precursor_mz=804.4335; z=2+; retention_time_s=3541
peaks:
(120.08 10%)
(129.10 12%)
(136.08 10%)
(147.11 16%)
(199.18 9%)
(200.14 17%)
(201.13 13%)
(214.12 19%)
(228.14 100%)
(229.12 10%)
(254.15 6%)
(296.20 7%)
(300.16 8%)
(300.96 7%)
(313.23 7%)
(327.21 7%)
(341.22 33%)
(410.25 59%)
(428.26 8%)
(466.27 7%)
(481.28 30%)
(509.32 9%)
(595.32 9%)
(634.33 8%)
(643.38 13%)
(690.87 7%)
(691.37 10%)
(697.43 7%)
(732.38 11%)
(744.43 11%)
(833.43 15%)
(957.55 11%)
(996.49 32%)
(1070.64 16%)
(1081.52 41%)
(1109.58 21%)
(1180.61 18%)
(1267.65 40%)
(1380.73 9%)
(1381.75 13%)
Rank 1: (carb)-AIISAIYTHEGYVK
How sure: very likely
Molecular formula: C74H114N18O22
Error: +10.5 ppm
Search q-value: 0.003
Order taken from the database: A1-I2, G11-V13
Annotation:
y1: 147.11
y4: 466.27
y5: 595.32
y6: 732.38
y7: 833.43
y8: 996.49
y9: 1109.58
y10: 1180.61
y11: 1267.65
y11^2: 634.33
y12: 1380.73
y12^2: 690.87
b2: 228.14
b3: 341.22
b4: 428.26
y1-H2O: 129.10
b4-H2O: 410.25
b5-H2O: 481.28
a2: 200.14
a3: 313.23
internal-IS: 201.13
immonium Y: 136.08

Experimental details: Recorded for this sample: material: bacterial cells; medium: meat simulation medium; time: exponential growth phase. Digestion: trypsin. Fragment spectra were generated by HCD and measured on Q Exactive HF-X.